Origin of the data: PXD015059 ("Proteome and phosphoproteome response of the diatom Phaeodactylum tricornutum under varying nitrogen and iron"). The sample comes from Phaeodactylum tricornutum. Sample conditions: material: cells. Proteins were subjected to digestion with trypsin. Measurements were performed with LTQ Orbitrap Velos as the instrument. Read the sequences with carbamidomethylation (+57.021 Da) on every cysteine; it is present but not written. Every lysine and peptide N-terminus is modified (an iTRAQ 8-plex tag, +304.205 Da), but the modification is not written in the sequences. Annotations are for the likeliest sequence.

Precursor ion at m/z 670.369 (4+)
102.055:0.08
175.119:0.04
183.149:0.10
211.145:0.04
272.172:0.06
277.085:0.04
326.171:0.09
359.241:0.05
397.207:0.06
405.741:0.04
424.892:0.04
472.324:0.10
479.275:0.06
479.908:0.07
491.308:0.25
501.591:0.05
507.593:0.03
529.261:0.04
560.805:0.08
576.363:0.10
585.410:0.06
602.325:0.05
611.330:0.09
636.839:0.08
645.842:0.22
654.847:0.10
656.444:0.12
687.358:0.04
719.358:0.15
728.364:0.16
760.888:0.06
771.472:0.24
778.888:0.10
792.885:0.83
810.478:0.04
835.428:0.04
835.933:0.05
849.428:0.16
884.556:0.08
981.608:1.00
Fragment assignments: 981.608 is y(9)+ | 792.885 is b(11)++ | 491.308 is y(9)++ | 771.472 is y(7)+ | 645.842 is b(9)-H2O++ | 728.364 is b(10)++ | 849.428 is b(12)++ | 719.358 is b(10)-H2O++ | 656.444 is y(6)+ | 654.847 is b(9)++ | 183.149 is int IP-CO | 472.324 is y(4)+ | 576.363 is b(3)+ | 326.171 is int PLD | 611.330 is b(8)++ | 560.805 is b(7)++ | 884.556 is y(8)+ | 102.055 is immonium E | 397.207 is int PLDA | 479.275 is b(6)++ | 585.410 is y(5)+ | 602.325 is b(8)-H2O++ | 359.241 is y(3)+ | 175.119 is y(1)+ | 211.145 is int IP | 810.478 is b(5)+ | 405.741 is b(5)++ | 277.085 is int M[+15.9949]E
Proposed peptide: ATVPHFYTSM[+15.9949]EIPLDAILALR
P(correct): 0.99
Formula: C116[13C]7H196N29[15N]O34S; Calculated monoisotopic mass: 2677.4456 Da; Explained intensity: 87%; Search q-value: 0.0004; Source protein: 2-oxoacid dehydrogenase acyltransferase catalytic domain-containing protein (PTTT1_LOCUS40172, A0A8J9TUD3); Location: 45-65; Protein's organism: Phaeodactylum tricornutum; Residues the ladder does not order: A1-V3, P4-H5, A19-L20